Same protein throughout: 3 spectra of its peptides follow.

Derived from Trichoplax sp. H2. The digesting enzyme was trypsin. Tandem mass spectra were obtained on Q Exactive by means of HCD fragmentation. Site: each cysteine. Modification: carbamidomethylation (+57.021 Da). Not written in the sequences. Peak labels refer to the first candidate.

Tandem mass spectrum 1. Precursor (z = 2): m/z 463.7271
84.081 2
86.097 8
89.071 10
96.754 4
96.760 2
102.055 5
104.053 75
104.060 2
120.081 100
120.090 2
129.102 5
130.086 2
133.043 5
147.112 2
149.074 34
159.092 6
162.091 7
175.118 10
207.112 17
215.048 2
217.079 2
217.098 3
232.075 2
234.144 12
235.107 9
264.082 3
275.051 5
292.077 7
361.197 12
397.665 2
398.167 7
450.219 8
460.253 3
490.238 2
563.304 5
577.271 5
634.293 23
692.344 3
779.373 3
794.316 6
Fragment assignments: K-NH3 immonium at 84.081 | L/I immonium at 86.097 | E immonium at 102.055 | F immonium at 120.081 | y1-H2O at 129.102 | y1-NH3 at 130.086 | y1 at 147.112 | a2 at 207.112 | int. SE at 217.079 | b2-H2O at 217.098 | y2 at 234.144 | b2 at 235.107 | y4 at 450.219 | y5 at 563.304 | y6 at 692.344 | y7 at 779.373
Rank 1: FSELSESK, 0.99

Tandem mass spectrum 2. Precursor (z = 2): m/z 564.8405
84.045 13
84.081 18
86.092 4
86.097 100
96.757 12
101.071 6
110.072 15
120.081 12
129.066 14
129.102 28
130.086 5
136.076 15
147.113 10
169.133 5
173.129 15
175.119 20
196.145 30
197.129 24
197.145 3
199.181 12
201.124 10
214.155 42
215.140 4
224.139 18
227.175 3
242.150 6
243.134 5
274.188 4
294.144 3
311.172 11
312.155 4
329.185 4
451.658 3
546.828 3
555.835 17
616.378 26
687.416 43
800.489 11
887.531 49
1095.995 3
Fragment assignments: Q-NH3 immonium at 84.045 | L/I immonium at 86.097 | a1 at 101.071 | int. IS-CO at 173.129 | y1 at 175.119 | int. IS at 201.124 | a2 at 214.155 | b2-H2O at 224.139 | b2 at 242.150 | y2 at 274.188 | b3-H2O at 311.172 | b3-NH3 at 312.155 | b3 at 329.185 | precursor-H2O^2+ at 555.835 | y5 at 616.378 | y6 at 687.416 | y8 at 887.531
Rank 1: QISLATQLVR, 0.99

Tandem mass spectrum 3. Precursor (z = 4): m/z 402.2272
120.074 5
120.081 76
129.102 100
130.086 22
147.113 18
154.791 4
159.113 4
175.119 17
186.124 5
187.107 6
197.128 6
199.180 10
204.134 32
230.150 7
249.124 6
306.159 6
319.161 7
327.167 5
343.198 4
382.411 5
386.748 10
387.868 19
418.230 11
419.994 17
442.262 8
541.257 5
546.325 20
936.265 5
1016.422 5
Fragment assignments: F immonium at 120.081 | y1-H2O at 129.102 | y1-NH3 at 130.086 | y1 at 147.113 | y2-H2O at 186.124 | y2-NH3 at 187.107 | y2 at 204.134 | b2 at 230.150 | y3 at 319.161 | b3-H2O at 327.167 | int. KDV at 343.198 | y7^2+ at 386.748 | y4 at 418.230 | y8-H2O^2+ at 442.262 | b5-NH3 at 541.257 | y5 at 546.325
Rank 1: TKDVNFELIKVDGK, 0.99

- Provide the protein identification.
  T-complex protein 1 subunit epsilon (TRIADDRAFT_37252, B3RQ14, Trichoplax adhaerens).

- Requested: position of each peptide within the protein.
  TKDVNFELIKVDGK (202-215), FSELSESK (346-353), QISLATQLVR (517-526).

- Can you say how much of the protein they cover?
  Together they cover 32 out of 542 residues (6%).